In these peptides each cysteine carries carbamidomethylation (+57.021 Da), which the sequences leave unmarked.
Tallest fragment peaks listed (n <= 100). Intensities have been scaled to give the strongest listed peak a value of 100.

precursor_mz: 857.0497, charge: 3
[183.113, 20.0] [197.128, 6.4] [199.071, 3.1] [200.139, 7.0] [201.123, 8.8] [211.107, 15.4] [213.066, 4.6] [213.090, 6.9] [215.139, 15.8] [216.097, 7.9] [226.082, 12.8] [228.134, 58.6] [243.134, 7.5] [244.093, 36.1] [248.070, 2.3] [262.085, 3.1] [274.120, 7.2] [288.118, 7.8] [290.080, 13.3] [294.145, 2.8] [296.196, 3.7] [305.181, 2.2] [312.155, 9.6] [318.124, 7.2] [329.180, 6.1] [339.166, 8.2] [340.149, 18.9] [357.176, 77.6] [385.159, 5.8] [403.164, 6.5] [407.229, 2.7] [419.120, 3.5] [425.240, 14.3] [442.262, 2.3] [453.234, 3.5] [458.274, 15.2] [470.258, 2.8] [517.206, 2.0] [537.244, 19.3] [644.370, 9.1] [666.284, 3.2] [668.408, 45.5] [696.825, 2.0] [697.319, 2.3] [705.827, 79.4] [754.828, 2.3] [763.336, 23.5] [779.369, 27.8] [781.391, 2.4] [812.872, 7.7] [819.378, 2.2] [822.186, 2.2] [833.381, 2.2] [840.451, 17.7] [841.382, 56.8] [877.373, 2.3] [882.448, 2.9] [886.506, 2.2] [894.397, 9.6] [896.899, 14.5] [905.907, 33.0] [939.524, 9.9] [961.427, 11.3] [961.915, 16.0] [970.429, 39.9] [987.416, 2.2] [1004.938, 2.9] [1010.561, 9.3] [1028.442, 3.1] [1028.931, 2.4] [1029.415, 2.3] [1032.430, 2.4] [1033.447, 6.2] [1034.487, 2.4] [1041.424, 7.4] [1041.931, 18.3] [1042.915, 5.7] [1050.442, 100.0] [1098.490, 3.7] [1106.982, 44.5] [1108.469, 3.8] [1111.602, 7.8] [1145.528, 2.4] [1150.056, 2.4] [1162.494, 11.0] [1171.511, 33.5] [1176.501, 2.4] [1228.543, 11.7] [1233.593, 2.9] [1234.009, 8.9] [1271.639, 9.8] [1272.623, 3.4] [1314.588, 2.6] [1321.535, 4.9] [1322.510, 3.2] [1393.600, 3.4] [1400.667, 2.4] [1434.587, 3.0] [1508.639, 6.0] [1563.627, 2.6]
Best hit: INELCEEGVDCSIRDLETTCR 99%
Monoisotopic mass: 2568.1254 Da
Species: Dreissena polymorpha
Fragment annotation: 183.11 int SI-18, 200.14 a2, 201.12 int SI, 211.11 b2-17, 215.14 int EL-28, 216.10 int NE-28, 226.08 int NE-18, 228.13 b2, 243.13 int EL, 244.09 int NE, 248.07 int CS, 262.09 int TC, 274.12 int LC, 290.08 int CE, 318.12 y2-17, 329.18 a3, 339.17 b3-18, 340.15 b3-17, 357.18 b3, 403.16 int ELC, 419.12 int CEE, 453.23 b4-17, 470.26 b4, 517.21 int NELC, 537.24 y4, 666.28 y5, 696.83 y11-18^2, 697.32 y11-17^2, 705.83 y11^2, 754.83 y12-17^2, 763.34 y12^2, 779.37 y6, 812.87 y13^2, 841.38 y14^2, 877.37 y7-17, 894.40 y7, 896.90 y15-18^2, 905.91 y15^2, 961.43 y16-18^2, 961.92 y16-17^2, 970.43 y16^2, 1041.42 y17-18^2, 1041.93 y17-17^2, 1050.44 y17^2, 1106.98 y18^2, 1162.49 y19-18^2, 1171.51 y19^2, 1233.59 y10-17, 1393.60 y11-17, 1508.64 y12-17

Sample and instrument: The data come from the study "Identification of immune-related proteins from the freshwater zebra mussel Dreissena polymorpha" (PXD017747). Material from Dreissena polymorpha was analysed. Protein cleavage by trypsin. Data acquired on Q Exactive HF.